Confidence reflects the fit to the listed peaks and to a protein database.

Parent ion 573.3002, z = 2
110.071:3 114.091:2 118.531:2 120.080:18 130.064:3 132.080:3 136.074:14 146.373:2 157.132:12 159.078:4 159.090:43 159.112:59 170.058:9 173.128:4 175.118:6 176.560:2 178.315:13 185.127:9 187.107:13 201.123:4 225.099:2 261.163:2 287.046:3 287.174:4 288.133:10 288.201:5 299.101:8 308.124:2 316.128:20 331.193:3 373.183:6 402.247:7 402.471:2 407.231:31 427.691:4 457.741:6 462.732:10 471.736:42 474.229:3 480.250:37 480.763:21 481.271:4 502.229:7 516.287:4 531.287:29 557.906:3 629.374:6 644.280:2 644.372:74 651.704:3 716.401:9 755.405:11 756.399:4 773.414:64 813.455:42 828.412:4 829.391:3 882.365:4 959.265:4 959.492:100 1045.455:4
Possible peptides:
#1 SVWELENLR: secure
Mods: none
Formula: C51H80N14O16
Share of listed intensity explained: 64%
Cleavages seen: 7 of 8
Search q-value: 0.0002
Order not shown by the fragments: S1-V2
Ion assignments:
ion	m/z
y1	175.118
y2	288.201
y3	402.247
y4	531.287
y5	644.372
y6	773.414
y7	959.492
y7++	480.250
b2	187.107
b3	373.183
b4	502.229
y6-H2O	755.405
y7-NH3++	471.736
a2	159.112
int(WE-CO)	288.133
int(WE)	316.128
imm. W	159.090

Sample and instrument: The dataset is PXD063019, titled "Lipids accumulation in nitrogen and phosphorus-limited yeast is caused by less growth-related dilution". Species in the dataset: Yarrowia lipolytica and Rhodotorula toruloides. Sample details: strain: IFO0880; material: cells; method: label-free data-dependent acquisition, Orbitrap Fusion Lumos. Enzyme: trypsin. The experiment used HCD for fragmentation.